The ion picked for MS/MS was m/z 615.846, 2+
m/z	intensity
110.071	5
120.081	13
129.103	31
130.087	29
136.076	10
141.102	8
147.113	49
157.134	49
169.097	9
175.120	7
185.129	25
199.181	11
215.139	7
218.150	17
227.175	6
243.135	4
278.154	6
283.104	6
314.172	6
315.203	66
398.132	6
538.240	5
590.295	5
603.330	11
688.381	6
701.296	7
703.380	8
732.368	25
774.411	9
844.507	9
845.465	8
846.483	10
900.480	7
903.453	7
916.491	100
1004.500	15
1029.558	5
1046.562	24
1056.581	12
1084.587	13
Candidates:
1. ALEAFRLDPAK (prob. 0.99)
Chemical formula: C56H91N15O16 | Explained intensity: 73% | Bonds covered: 7 of 10 | Measured neutral mass: 1229.677 Da | Order not shown by the fragments: A1-L2, F5-R6, L7-D8
Fragment matches:
110.071	5	none
120.081	13	imm(F)
129.103	31	y1-18
130.087	29	y1-17
136.076	10	none
141.102	8	internal PA-28
147.113	49	y1
157.134	49	a2
169.097	9	internal PA
175.120	7	none
185.129	25	b2
199.181	11	none
215.139	7	internal LE-28
218.150	17	y2
227.175	6	none
243.135	4	internal LE
278.154	6	none
283.104	6	none
314.172	6	b3
315.203	66	y3
398.132	6	none
538.240	5	none
590.295	5	none
603.330	11	none
688.381	6	b6
701.296	7	none
703.380	8	none
732.368	25	none
774.411	9	none
844.507	9	none
845.465	8	none
846.483	10	y7
900.480	7	none
903.453	7	none
916.491	100	b8
1004.500	15	none
1029.558	5	none
1046.562	24	y9
1056.581	12	a10
1084.587	13	b10

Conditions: For digestion, trypsin was used. Fragmented by HCD.